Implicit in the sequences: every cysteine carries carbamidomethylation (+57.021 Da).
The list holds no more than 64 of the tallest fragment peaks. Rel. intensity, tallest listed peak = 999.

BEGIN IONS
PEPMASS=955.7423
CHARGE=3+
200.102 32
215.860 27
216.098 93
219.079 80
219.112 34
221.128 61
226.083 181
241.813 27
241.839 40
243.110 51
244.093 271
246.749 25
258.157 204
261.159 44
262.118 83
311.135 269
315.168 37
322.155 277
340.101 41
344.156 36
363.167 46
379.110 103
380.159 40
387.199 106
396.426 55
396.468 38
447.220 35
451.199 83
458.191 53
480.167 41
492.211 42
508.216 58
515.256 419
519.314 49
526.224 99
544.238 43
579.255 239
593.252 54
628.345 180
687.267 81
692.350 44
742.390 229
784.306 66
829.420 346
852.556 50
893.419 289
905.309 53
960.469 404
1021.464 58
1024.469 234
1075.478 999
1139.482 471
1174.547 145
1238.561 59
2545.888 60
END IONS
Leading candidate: EAQNTCAM[+15.9949]LTTFNEVDMSNIQEM[+15.9949]R - highly likely, 90%
Modifications: oxidation on M8 and oxidation on M23
Elemental formula: C114H185N33O45S4
Calculated monoisotopic mass: 2864.2085 Da
Precursor mass error: -1.2 ppm
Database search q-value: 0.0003
Protein's organism: Mus musculus
Neutral mass: 2864.205 Da
Stretches of unproven order: E1-T5, C6-E14, S18-N19, M23-R24
Peak identities: 322.155 [y2 +M[+15.9949]R], 451.199 [y3 +E], 579.255 [y4 +Q], 692.350 [y5 +I], 893.419 [y7 +SN], 447.220 [y7(2+)], 1024.469 [y8 +M], 1139.482 [y9 +D], 1238.561 [y10 +V], 544.238 [b5], 258.157 [y2-CH4SO], 387.199 [y3-CH4SO], 515.256 [y4-CH4SO], 628.345 [y5-CH4SO], 742.390 [y6-CH4SO], 829.420 [y7-CH4SO], 311.135 [b3-H2O], 526.224 [b5-H2O], 905.309 [b8-NH3], 315.168 [int. SNI], 344.156 [int. QNT], 363.167 [int. TFN], 379.110 [int. CAM[+15.9949]], 458.191 [int. NEVD], 492.211 [int. TFNE]

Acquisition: Derived from Mus musculus. Experimental condition: material: heart mitochondria; extract: digitonin, BN-PAGE gel slices. The peptides come from proteins digested with trypsin. Acquired on Q Exactive. Charge deconvolution was applied to those fragments whose charge was readable.